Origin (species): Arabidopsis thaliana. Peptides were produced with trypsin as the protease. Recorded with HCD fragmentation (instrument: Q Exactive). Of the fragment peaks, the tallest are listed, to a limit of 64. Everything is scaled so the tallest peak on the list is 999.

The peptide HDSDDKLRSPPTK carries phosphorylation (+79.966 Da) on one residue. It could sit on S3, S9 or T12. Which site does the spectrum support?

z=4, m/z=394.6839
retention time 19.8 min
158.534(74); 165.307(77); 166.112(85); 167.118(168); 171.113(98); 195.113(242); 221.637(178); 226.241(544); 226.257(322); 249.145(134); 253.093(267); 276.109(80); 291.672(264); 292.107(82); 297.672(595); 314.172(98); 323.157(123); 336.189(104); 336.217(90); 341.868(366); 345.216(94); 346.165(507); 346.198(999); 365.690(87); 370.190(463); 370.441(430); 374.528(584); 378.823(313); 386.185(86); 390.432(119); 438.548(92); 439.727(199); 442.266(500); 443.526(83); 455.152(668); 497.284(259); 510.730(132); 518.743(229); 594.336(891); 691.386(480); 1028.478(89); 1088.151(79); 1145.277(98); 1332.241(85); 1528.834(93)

Checked against y4 2+ at 221.637, b9 3+ at 378.823 and y4 at 442.266: S9 fits, no fit for T12. Ion evidence (y9 3+ at 374.528, y7 2+ at 439.727 and b4 at 455.152) fits S9, not S3. Modification site S9, peptide HDSDDKLRS[+79.9663]PPTK.

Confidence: 98%
Peaks accounted for: y3 at 345.216, y4 at 442.266, y4 2+ at 221.637, y7 2+ at 439.727, y8 3+ at 336.189, y9 3+ at 374.528, b2 at 253.093, b4 at 455.152, b8 3+ at 323.157, b9 3+ at 378.823, b11 3+ at 443.526, b9-H3PO4 2+ at 518.743, prec-H3PO4 4+ at 370.190, prec-NH3 4+ at 390.432, prec-H3PO4 4+ 13C at 370.441